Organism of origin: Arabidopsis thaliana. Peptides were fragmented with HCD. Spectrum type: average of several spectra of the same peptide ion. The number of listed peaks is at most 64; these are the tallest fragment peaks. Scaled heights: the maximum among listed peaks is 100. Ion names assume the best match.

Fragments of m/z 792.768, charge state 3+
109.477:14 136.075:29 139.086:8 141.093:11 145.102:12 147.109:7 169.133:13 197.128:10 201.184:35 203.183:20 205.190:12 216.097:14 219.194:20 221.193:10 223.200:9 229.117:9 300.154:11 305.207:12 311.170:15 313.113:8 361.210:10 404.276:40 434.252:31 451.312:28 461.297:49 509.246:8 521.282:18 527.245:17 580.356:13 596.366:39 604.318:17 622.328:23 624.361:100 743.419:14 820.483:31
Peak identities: 451.31 -> y1 +K(itraq8) | 580.36 -> y2 +E | 743.42 -> y3 +Y | 404.28 -> b1 +(itraq8)-V | 461.30 -> b2 +G | 624.36 -> b3 +Y | 820.48 -> b5 +PV | 596.37 -> a3 | 169.13 -> int. PV-28 | 197.13 -> int. PV | 216.10 -> int. NT | 229.12 -> int. LD | 300.15 -> int. DAL | 311.17 -> int. PVN | 527.25 -> int. PVNTD | 136.08 -> immonium Y | 305.21 -> intact tag
Sequence: (itraq8)-VGYPVNTDALDALYEK(itraq8)
Conf.: fairly confident, 90%
Backbone bonds with an ion: 7 of 15; From protein: Dihydrolipoyllysine-residue acetyltransferase component 4 of pyruvate dehydrogenase complex, chloroplastic (LTA2, Q9SQI8); Position in protein: 286-301; Protein's organism: Arabidopsis thaliana; Stretches of unproven order: P4-V5, N6-L13